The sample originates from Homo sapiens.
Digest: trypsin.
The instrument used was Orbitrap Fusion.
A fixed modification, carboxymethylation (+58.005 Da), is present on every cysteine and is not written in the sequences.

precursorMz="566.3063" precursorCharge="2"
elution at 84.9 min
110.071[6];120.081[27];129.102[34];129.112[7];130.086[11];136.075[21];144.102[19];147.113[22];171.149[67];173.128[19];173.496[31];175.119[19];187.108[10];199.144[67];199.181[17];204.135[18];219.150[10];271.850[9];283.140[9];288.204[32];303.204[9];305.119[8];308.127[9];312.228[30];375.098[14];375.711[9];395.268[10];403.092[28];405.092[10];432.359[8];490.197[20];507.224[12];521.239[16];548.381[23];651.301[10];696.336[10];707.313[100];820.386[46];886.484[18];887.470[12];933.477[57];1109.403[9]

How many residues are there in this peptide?
11 residues.

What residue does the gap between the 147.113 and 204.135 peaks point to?
Subtraction gives 57.022, which matches the residue mass of glycine (G) (57.021).

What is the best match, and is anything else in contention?
VVLLGEGCVGK
Confidence: 99%
Other possibilities: none close

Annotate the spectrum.
y1-18 (129.102) | y1-17 (130.086) | y1 (147.113) | a2 (171.149) | y2-17 (187.108) | b2 (199.144) | y2 (204.135) | y3 (303.204) | b3 (312.228) | y5 (521.239) | y7 (707.313) | y8 (820.386) | y9 (933.477)